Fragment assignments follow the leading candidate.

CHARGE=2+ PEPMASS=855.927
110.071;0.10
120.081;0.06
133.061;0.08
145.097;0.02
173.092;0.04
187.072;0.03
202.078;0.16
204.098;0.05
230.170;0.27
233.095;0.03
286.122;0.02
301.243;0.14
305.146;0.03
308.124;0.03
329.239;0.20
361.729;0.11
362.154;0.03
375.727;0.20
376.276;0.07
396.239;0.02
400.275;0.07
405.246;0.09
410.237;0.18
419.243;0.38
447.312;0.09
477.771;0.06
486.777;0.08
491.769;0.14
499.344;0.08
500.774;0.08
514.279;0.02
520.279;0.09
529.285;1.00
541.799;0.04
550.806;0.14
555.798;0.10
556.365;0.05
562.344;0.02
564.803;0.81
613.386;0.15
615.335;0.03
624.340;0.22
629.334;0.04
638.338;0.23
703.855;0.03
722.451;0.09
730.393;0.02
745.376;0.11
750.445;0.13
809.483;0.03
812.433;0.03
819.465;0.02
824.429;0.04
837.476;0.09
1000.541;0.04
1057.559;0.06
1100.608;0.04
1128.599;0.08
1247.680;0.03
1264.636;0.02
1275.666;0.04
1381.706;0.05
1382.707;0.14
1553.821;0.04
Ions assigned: imm. H 110.071, imm. F 120.081, y1 133.061, internal-TA-CO 145.097, internal-TA 173.092, y2-NH3 187.072, y2 204.098, cleaved tag 230.170, internal-MT 233.095, a1 301.243, y3 305.146, internal-SYG 308.124, b1 329.239, b2 400.275, b7-H2O^2+ 410.237, b7^2+ 419.243, b8-H2O^2+ 491.769, b3 499.344, b8^2+ 500.774, b9-H2O^2+ 520.279, b9^2+ 529.285, b10-H2O^2+ 555.798, b4 556.365, b10^2+ 564.803, b5 613.386, b11-H2O^2+ 629.334, b11^2+ 638.338, b12^2+ 703.855, a6 722.451, b13-H2O^2+ 745.376, b6 750.445, a7 809.483, b7-H2O 819.465, b7 837.476, b8 1000.541, b9 1057.559, a10 1100.608, b10 1128.599, a11 1247.680, b11 1275.666
Top hit: [TMT6plex]-VAVGGHSYGAFMTAN, 0.99
PTMs: a TMT 6/10/11-plex tag on the N-terminus
Formula: C73[13C]4H116N19[15N]O22S
Calculated monoisotopic mass: 1709.8398 Da
Precursor neutral mass: 1709.839 Da
Peptide ends: one end was not made by the enzyme
Residues whose order the peaks leave open: none

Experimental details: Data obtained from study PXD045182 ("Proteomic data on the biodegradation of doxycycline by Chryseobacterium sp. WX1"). The sample under study is from Chryseobacterium sp. P567. Sample conditions: strain: WX1; material: cells; time: 24 h; medium: doxycycline degradation medium. Protease: trypsin. The peptide ions were fragmented by HCD; the mass spectrometer was Orbitrap Exploris 480.